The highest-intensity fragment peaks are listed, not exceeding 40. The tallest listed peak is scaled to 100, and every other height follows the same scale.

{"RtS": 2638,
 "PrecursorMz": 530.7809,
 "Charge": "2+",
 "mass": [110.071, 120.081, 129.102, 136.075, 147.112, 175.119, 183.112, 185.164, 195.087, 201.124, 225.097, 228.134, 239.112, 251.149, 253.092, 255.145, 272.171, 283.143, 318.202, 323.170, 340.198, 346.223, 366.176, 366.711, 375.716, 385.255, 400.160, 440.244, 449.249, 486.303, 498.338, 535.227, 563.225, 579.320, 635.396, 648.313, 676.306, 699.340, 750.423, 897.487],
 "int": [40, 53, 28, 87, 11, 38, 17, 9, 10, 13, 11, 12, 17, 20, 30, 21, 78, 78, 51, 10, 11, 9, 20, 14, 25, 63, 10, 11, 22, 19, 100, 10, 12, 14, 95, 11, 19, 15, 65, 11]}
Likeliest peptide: YFDHLIPR
Confidence: 99%
Other contenders: nothing close
Modifications: none; Calculated monoisotopic mass: 1059.5502 Da; Precursor error: -2.7 ppm; Explained intensity: 84%; Source protein: Beta-galactosidase-1-like protein 3 (GLB1L3, Q8NCI6); Neutral mass: 1059.547 Da
Explained peaks: 175.119 is y1 +R; 272.171 is y2 +P; 385.255 is y3 +I; 498.338 is y4 +L; 635.396 is y5 +H; 318.202 is y5²⁺; 750.423 is y6 +D; 375.716 is y6²⁺; 897.487 is y7 +F; 449.249 is y7²⁺; 563.225 is b4; 676.306 is b5 +L; 255.145 is y2-NH3; 366.711 is y6-H2O²⁺; 440.244 is y7-H2O²⁺; 283.143 is a2; 535.227 is a4; 648.313 is a5; 225.097 is internal-DH-CO; 251.149 is internal-HL; 253.092 is internal-DH; 366.176 is internal-DHL; 400.160 is internal-FDH; 110.071 is imm. H; 120.081 is imm. F; 136.075 is imm. Y

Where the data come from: organism=Homo sapiens. Proteolytic enzyme: trypsin. Note that fragmentation was by HCD.